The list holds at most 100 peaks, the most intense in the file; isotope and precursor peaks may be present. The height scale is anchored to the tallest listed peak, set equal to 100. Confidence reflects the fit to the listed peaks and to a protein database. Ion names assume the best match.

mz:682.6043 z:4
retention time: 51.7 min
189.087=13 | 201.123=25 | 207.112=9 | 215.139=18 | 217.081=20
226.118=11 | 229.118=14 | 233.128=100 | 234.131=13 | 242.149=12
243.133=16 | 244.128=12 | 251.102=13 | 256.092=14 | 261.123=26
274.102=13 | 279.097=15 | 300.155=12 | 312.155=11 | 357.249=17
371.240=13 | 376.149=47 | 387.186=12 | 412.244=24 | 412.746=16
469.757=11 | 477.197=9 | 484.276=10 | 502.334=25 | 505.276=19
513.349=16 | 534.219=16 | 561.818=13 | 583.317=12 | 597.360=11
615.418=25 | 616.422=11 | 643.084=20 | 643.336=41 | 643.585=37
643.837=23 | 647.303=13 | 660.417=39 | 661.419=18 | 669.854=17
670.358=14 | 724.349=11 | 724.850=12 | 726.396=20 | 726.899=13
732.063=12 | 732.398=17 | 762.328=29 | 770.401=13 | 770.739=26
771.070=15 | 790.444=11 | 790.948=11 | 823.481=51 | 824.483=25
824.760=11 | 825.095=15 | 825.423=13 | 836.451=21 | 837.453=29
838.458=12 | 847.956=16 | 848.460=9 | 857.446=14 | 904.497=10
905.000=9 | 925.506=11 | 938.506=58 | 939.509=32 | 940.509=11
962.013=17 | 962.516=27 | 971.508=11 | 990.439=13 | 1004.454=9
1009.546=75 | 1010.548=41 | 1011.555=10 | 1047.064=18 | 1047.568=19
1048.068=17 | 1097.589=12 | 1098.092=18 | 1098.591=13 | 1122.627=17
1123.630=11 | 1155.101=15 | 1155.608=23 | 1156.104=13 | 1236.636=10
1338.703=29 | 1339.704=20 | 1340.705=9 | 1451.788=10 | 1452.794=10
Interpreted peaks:
357.249,y3
513.349,y4
660.417,y5
823.481,y6
412.244,y6²⁺
938.506,y7
469.757,y7²⁺
1009.546,y8
505.276,y8²⁺
1122.627,y9
561.818,y9²⁺
1338.703,y11
669.854,y11²⁺
1451.788,y12
726.396,y12²⁺
790.444,y13²⁺
847.956,y14²⁺
904.497,y15²⁺
962.013,y16²⁺
1047.064,y18²⁺
1097.589,y19²⁺
732.063,y19³⁺
1155.101,y20²⁺
770.401,y20³⁺
1236.636,y21²⁺
824.760,y21³⁺
643.084,y22⁴⁺
534.219,b5
256.092,int(DTG-H2O)
274.102,int(DTG)
300.155,int(IAD)
376.149,int(PYD)
387.186,int(DTGL)
477.197,int(TPYD)
647.303,int(PYDTGL)
412.746,y6²⁺+i
643.336,y22⁴⁺+i
643.585,y22⁴⁺+2i
643.837,y22⁴⁺+3i
661.419,y5+i
670.358,y11²⁺+i
726.899,y12²⁺+i
732.398,y19³⁺+i
770.739,y20³⁺+i
771.070,y20³⁺+2i
790.948,y13²⁺+i
824.483,y6+i
825.095,y21³⁺+i
825.423,y21³⁺+2i
848.460,y14²⁺+i
905.000,y15²⁺+i
939.509,y7+i
940.509,y7+2i
962.516,y16²⁺+i
1010.548,y8+i
1011.555,y8+2i
1047.568,y18²⁺+i
1048.068,y18²⁺+2i
1098.092,y19²⁺+i
1098.591,y19²⁺+2i
1123.630,y9+i
1155.608,y20²⁺+i
1156.104,y20²⁺+2i
1339.704,y11+i
1340.705,y11+2i
1452.794,y12+i
Best hit: GTPYDTGLDLDKLSEIADYFRPLK - confident, 99%
Modified residues: none
Theoretical neutral mass: 2726.3803 Da
Precursor mass error: +2.9 ppm
Explained intensity: 68%
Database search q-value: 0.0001
Species: Acetivibrio thermocellus
Measured neutral mass: 2726.388 Da
Order not fixed by the main ion series: G1-T2, G7-L8, S14-E15, P22-K24

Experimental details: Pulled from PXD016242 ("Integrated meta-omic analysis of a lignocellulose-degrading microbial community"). Experimental condition: organism: SEM1b microbial consortium (Ruminiclostridium thermocellum, Coprothermobacter proteolyticus, Methanothermobacter thermautotrophicus and others); material: cells from culture; medium: spruce cellulose medium; time: 18 h. Proteolytic enzyme: trypsin. The spectra come from Q Exactive, and fragmentation was by HCD.